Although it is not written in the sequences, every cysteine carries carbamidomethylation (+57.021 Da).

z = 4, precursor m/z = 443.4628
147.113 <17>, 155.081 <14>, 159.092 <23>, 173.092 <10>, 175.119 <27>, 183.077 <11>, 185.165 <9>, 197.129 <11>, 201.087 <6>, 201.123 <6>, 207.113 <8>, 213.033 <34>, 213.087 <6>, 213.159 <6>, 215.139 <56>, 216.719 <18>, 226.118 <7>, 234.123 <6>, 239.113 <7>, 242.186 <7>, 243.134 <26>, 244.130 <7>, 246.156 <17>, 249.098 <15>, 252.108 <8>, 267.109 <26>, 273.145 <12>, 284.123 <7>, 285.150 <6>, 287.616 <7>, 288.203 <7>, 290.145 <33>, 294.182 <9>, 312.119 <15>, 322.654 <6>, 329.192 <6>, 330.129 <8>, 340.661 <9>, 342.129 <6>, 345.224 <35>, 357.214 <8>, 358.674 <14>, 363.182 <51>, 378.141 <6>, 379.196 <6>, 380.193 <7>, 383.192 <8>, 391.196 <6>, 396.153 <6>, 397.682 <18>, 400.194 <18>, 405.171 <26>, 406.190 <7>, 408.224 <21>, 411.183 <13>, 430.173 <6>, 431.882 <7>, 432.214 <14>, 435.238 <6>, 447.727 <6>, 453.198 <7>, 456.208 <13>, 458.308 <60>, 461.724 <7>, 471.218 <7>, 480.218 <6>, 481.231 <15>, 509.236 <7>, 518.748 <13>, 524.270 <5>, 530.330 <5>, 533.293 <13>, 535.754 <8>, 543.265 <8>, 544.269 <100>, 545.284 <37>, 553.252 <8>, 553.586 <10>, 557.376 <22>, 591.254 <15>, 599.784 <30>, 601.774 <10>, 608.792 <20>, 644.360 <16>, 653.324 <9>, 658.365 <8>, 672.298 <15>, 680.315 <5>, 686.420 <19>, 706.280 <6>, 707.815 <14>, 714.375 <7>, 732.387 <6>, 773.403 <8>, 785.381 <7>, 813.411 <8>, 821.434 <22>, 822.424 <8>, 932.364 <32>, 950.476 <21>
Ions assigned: 175.119 = y1 +R | 290.145 = y2 +D | 405.171 = y3 +D | 591.254 = y4 +W | 706.280 = y5 +D | 932.364 = y7 +PE | 601.774 = y10^2+ +AAK | 707.815 = y12^2+ +PD | 553.252 = y14^3+ +KD | 242.186 = b2 +IK | 357.214 = b3 +D | 285.150 = b5^2+ +PD | 287.616 = y4-NH3^2+ | 159.092 = W immonium | 553.586 = y14^3+ iso1
Rank 1: IKDPDAAKPEDWDDR (confidence 99%)
Modified residues: none; Chemical formula: C76H115N21O28; Share of listed intensity explained: 16%; From protein: Calreticulin (CALR, P52193); Precursor neutral mass: 1769.822 Da; Residues whose order the peaks leave open: P4-D5, A6-K8, P9-E10
Probable second peptide in the scan: LEHEYIHNFK (3+, m/z 443.89): 147.113 = y1 | 243.134 = b2 | 294.182 = y2 | 380.193 = b3 | 408.224 = y3 | 509.236 = b4 | 545.284 = y4 | 658.365 = y5 | 672.298 = b5 | 785.381 = b6 | 821.434 = y6 | 950.476 = y7

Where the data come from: The biological source of the sample is Bos taurus. The study asks how a high versus moderate plane of nutrition from 2 to 12 weeks of age affects the proteome of the hypothalamic arcuate nucleus in dairy bull calves, in the context of earlier reproductive development. Arcuate nucleus tissue was collected at 12 weeks of age from calves in both diet groups and analysed by label-free proteomics, alongside miRNA and mRNA sequencing. enzyme=trypsin. Fragmentation by HCD; spectra measured on Q Exactive HF.